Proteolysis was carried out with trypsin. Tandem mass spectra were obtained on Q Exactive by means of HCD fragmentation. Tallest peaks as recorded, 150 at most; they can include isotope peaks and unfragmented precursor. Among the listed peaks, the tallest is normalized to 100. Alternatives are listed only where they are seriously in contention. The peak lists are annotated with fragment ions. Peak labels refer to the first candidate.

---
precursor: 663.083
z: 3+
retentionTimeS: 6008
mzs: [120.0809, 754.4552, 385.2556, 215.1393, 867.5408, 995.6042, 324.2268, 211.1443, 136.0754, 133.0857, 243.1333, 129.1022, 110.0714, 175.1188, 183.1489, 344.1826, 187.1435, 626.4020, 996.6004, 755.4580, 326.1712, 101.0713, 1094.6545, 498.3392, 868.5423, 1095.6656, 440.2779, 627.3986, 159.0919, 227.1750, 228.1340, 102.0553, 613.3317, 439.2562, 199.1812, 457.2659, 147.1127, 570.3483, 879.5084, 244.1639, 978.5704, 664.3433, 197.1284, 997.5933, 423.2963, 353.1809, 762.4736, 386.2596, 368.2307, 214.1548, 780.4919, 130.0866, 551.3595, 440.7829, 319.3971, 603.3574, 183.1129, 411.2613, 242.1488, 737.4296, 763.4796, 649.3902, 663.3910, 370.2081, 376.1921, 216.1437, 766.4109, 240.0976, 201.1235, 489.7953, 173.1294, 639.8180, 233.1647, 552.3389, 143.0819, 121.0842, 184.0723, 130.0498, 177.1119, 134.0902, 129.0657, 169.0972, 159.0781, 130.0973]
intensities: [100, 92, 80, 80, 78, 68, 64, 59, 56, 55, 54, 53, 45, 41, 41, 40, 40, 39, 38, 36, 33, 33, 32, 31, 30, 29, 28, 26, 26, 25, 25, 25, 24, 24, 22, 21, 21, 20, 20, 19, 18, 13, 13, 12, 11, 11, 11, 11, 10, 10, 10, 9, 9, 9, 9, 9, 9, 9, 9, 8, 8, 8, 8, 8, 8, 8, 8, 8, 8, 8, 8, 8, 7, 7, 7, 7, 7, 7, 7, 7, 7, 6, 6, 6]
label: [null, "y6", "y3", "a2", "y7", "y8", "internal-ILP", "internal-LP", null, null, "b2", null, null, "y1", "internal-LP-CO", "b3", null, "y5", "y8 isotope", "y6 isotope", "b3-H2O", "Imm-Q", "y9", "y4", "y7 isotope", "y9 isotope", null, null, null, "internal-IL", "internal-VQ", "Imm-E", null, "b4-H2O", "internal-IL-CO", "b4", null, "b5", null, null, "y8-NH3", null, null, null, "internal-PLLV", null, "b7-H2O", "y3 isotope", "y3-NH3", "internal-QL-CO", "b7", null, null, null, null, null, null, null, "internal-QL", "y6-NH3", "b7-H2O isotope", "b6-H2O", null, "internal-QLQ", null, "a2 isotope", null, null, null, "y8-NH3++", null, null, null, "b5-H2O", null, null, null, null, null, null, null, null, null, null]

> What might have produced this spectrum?
LETILPLLVQLQQLPIR
Posterior probability: 0.99

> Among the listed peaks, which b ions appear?
b2, b3, b4, b5 and b7.

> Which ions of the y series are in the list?
y1, y3, y4, y5, y6, y7, y8 and y9.

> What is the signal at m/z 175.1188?
m/z 175.1188, ion y1, the last residue (R), charge 1+.

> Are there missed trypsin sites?
None present.